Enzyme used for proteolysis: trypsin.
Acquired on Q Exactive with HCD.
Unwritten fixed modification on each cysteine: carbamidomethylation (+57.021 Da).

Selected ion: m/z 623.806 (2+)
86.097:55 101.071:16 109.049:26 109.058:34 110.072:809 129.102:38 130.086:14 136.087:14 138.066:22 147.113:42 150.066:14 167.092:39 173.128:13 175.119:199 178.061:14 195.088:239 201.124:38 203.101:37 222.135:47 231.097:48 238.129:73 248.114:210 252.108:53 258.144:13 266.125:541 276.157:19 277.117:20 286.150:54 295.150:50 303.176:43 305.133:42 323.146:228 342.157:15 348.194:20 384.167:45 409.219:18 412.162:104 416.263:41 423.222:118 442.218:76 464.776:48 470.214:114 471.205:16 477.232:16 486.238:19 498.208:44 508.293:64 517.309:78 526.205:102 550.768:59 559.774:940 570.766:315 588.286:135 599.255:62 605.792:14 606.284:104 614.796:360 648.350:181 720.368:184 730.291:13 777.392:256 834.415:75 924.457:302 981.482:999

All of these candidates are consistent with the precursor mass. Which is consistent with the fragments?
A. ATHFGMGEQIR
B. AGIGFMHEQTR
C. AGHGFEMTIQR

Option C.

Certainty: 99%
Explained peaks:
y8	981.482
y9 2+	559.774
Imm-H	110.072
b3	266.125
parent-H2O 2+	614.796
y7	924.457
y6	777.392
GH internal	195.088
b4	323.146
b3-H2O	248.114
y1	175.119
y5	648.350
y10 2+	588.286
b5	470.214
y4	517.309
a5	442.218
a3	238.129
b6	599.255
y9-H2O 2+	550.768
Imm-L/I	86.097
y2-NH3	286.150
GHG internal	252.108
a4	295.150
y2	303.176
b4-H2O	305.133
y3	416.263
GH-CO internal	167.092
FE internal	277.117
a2	101.071
HGF internal	342.157
b7	730.291